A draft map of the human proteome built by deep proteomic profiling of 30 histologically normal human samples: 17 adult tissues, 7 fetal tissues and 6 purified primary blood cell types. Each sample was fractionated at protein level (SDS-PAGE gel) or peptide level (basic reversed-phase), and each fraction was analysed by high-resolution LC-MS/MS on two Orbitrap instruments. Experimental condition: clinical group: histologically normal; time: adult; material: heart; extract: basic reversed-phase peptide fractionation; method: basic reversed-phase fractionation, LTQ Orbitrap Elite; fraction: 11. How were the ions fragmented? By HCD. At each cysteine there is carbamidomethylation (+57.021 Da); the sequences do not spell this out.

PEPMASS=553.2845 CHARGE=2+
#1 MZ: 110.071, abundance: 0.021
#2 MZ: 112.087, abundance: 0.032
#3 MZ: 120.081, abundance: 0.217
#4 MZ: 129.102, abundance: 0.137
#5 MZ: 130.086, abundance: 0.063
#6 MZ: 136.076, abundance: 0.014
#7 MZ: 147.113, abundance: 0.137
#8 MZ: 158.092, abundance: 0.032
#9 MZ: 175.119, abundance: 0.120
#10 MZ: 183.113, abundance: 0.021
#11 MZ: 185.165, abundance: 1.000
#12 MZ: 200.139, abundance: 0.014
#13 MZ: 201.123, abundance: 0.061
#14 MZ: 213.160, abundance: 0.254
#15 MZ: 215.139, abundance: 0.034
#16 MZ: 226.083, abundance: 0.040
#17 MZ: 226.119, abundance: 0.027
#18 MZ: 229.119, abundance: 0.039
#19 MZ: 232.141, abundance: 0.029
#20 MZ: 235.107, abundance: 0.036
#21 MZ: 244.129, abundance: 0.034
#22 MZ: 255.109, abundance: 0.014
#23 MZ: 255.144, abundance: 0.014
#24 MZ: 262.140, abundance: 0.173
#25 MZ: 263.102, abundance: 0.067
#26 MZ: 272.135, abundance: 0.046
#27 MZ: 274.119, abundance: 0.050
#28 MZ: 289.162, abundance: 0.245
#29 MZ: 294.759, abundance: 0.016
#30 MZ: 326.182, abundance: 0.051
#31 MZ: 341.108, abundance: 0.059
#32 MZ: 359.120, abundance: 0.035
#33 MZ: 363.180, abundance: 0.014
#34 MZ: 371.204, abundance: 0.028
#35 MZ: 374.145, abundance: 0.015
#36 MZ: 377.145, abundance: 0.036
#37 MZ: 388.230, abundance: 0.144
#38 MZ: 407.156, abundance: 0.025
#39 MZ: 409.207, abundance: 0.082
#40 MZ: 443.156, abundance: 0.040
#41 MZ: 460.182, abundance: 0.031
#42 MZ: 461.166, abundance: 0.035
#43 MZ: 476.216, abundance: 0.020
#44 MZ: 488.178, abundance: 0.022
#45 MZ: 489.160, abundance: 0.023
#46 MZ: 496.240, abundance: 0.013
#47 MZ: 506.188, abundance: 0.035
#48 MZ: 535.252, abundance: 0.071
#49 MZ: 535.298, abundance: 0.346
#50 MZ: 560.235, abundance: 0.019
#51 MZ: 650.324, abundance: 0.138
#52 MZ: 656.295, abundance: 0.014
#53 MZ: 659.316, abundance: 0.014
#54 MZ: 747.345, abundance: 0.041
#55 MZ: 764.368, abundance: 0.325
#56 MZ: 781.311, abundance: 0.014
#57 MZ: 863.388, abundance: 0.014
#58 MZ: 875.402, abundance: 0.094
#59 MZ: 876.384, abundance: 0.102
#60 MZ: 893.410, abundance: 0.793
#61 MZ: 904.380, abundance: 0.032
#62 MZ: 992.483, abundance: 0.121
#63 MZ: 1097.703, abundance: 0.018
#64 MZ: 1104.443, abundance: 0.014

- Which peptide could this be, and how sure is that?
  LVENDFVGGR
How sure: 99%

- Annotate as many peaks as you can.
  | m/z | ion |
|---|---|
| 185.165 | a2 |
| 893.410 | y8 |
| 535.298 | y5 |
| 764.368 | y7 |
| 213.160 | b2 |
| 289.162 | y3 |
| 120.081 | imm(F) |
| 388.230 | y4 |
| 650.324 | y6 |
| 992.483 | y9 |
| 175.119 | y1 |
| 876.384 | y8-NH3 |
| 875.402 | y8-H2O |
| 263.102 | internal DF |
| 201.123 | internal VE-CO |
| 341.108 | internal END-H2O |
| 272.135 | y3-NH3 |
| 747.345 | y7-NH3 |
| 229.119 | internal VE |
| 235.107 | internal DF-CO |
| 377.145 | internal NDF |
| 359.120 | internal END |
| 506.188 | internal ENDF |
| 112.087 | imm(R-NH3) |
| 158.092 | y1-NH3 |
| 232.141 | y2 |
| 371.204 | y4-NH3 |
| 476.216 | internal NDFV |

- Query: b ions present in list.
  b2.

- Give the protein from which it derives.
  Plakophilin-2 (PKP2, Q99959), residues 92 to 101.